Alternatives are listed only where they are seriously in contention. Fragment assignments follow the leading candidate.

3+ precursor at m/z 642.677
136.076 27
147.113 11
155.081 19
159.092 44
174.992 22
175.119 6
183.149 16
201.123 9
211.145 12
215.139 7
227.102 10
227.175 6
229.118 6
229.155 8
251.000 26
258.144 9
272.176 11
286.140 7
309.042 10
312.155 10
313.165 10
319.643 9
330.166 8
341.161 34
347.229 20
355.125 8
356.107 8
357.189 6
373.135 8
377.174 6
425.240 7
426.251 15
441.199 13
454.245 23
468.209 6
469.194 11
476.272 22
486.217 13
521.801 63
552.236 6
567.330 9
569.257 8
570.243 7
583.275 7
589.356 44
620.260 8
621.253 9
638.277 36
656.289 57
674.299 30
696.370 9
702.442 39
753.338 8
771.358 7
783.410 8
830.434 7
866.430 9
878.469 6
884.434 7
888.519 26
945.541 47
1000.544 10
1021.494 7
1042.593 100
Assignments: 147.11: y1; 155.08: int(PG); 159.09: imm(W); 183.15: int(PL-CO); 201.12: int(SL); 211.15: int(PL); 215.14: int(LT); 227.18: int(II); 229.12: int(DL); 286.14: int(TSP); 312.16: int(DLT-H2O); 330.17: int(DLT); 341.16: int(PGW); 347.23: y3; 355.13: b3-H2O; 356.11: b3-NH3; 357.19: int(GWI); 373.14: b3; 454.25: int(LPGW); 468.21: b4-H2O; 469.19: b4-NH3; 476.27: y4; 486.22: b4; 521.80: y9^2+; 567.33: int(PGWII); 569.26: b5-H2O; 570.24: b5-NH3; 589.36: y5; 656.29: b6-H2O; 674.30: b6; 696.37: int(PGWIIE); 702.44: y6; 753.34: b7-H2O; 771.36: b7; 866.43: b8-H2O; 884.43: b8; 888.52: y7; 945.54: y8; 1042.59: y9
Peptide call: QEDLTSPLPGWIIESLK, probability 0.99
Calculated mass: 1925.0146 Da
Share of listed intensity explained: 73%
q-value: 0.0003
Stretches of unproven order: Q1-D3, T5-S6, S15-L16

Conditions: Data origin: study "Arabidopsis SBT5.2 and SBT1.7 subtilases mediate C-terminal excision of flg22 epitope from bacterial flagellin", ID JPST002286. Experimental condition: organism: Arabidopsis thaliana; strain: Columbia; material: leaf apoplastic fluid; genotype: wild type; extract: Lys-C/trypsin digest. The enzyme used for digestion was trypsin. Precursors were fragmented using HCD; instrument: Q Exactive.